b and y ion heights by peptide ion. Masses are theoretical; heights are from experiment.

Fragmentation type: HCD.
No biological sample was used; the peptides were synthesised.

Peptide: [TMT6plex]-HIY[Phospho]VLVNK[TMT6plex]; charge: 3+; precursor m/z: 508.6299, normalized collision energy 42
184.118 (2) = b1++
240.660 (4) = b2++
362.175 (100) = b3++
367.229 (53) = b1
376.276 (24) = y1
411.709 (9) = b4++
480.313 (43) = b2
490.319 (56) = y2
589.387 (26) = y3
702.471 (6) = y4
723.343 (29) = b3
822.411 (14) = b4
935.495 (4) = b5

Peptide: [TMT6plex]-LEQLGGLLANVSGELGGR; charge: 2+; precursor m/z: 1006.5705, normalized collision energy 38
175.119 (25) = y1
232.140 (6) = y2
289.162 (18) = y3
343.254 (81) = b1
402.246 (55) = y4
472.297 (100) = b2
531.289 (4) = y5
588.310 (13) = y6
600.355 (82) = b3
675.342 (17) = y7
713.440 (29) = b4
770.461 (14) = b5
774.410 (8) = y8
827.482 (27) = b6
888.453 (10) = y9
940.567 (31) = b7
959.490 (16) = y10
1053.651 (16) = b8
1072.575 (13) = y11
1124.688 (10) = b9
1185.659 (4) = y12
1238.731 (7) = b10
1242.680 (7) = y13
1299.702 (23) = y14
1337.799 (2) = b11
1412.786 (7) = y15
1540.844 (2) = y16
1669.887 (1) = y17

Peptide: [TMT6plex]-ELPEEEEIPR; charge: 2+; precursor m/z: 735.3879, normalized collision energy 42
175.119 (40) = y1
272.172 (46) = y2
322.174 (1) = y5++
359.213 (100) = b1
385.256 (22) = y3
472.297 (49) = b2
514.298 (13) = y4
569.350 (3) = b3
643.341 (10) = y5
698.392 (16) = b4
772.384 (8) = y6
827.435 (15) = b5
901.426 (3) = y7
956.477 (11) = b6
998.479 (12) = y8
1085.520 (8) = b7
1111.563 (6) = y9

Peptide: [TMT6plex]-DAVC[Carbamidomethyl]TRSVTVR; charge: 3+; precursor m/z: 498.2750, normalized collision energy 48
175.119 (86) = y1
274.187 (8) = y2
345.197 (49) = b1
359.222 (3) = y6++
375.235 (15) = y3
409.746 (4) = y7++
416.234 (100) = b2
466.745 (17) = b6++
474.303 (10) = y4
489.761 (3) = y8++
510.261 (15) = b7++
515.303 (46) = b3
539.295 (2) = y9++
559.795 (6) = b8++
561.336 (30) = y5
574.814 (16) = y10++
610.319 (6) = b9++
675.333 (13) = b4
776.381 (3) = b5

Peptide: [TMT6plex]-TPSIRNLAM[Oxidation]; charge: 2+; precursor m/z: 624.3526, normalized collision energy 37
166.053 (19) = y1
237.090 (17) = y2
331.218 (100) = b1
367.205 (4) = y6++
392.748 (33) = b5++
449.769 (29) = b6++
506.311 (25) = b7++
515.303 (50) = b3
541.830 (54) = b8++
628.387 (44) = b4
784.488 (6) = b5
898.531 (4) = b6
917.487 (48) = y8

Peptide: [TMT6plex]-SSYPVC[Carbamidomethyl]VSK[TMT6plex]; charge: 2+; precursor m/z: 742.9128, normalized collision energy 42
317.202 (53) = b1
376.276 (29) = y1
404.234 (100) = b2
463.308 (55) = y2
541.299 (2) = y7++
562.376 (22) = y3
567.298 (79) = b3
664.350 (10) = b4
722.407 (37) = y4
763.419 (18) = b5
821.475 (7) = y5
918.528 (38) = y6
923.449 (14) = b6
1022.518 (5) = b7
1081.591 (4) = y7
1109.550 (2) = b8
1168.623 (2) = y8

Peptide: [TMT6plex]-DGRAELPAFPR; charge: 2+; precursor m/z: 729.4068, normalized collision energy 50
175.119 (100) = y1
272.172 (66) = y2
345.197 (60) = b1
379.703 (60) = b5++
402.219 (47) = b2
419.240 (39) = y3
436.245 (11) = b6++
484.772 (32) = b7++
490.277 (10) = y4
520.290 (3) = b8++
558.320 (16) = b3
587.330 (52) = y5
629.357 (11) = b4
700.414 (21) = y6
758.399 (37) = b5
829.457 (10) = y7
871.484 (8) = b6
900.494 (10) = y8
968.536 (5) = b7
1039.573 (3) = b8

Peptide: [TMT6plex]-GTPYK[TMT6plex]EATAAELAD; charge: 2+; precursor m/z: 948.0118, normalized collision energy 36
205.082 (4) = y2
287.192 (6) = b1
318.166 (1) = y3
388.239 (14) = b2
603.350 (16) = b7++
648.355 (3) = b4
653.874 (32) = b8++
689.393 (42) = b9++
724.911 (51) = b10++
789.432 (100) = b11++
845.974 (24) = b12++
881.493 (8) = b13++
1005.613 (2) = b5
1134.656 (3) = b6
1205.693 (2) = b7
1247.668 (1) = y10
1306.741 (1) = b8
1377.778 (2) = b9
1507.784 (2) = y12
1577.858 (1) = b11

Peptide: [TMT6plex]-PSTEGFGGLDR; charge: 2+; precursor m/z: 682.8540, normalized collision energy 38
175.119 (100) = y1
290.146 (5) = y2
414.255 (10) = b2
460.251 (2) = y4
515.303 (10) = b3
517.273 (7) = y5
644.345 (19) = b4
664.341 (2) = y6
701.367 (24) = b5
721.363 (29) = y7
848.435 (12) = b6
850.405 (7) = y8
905.457 (7) = b7
951.453 (7) = y9
962.478 (21) = b8
1038.485 (7) = y10
1075.562 (5) = b9
1190.589 (19) = b10

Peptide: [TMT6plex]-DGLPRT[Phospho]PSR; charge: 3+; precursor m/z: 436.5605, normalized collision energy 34
175.119 (38) = y1
180.106 (3) = y3++
262.151 (3) = y2
345.197 (24) = b1
359.204 (100) = y3
384.732 (29) = b5++
397.189 (3) = y6++
402.219 (51) = b2
475.239 (22) = b6++
482.242 (4) = y8++
515.303 (57) = b3
612.355 (2) = b4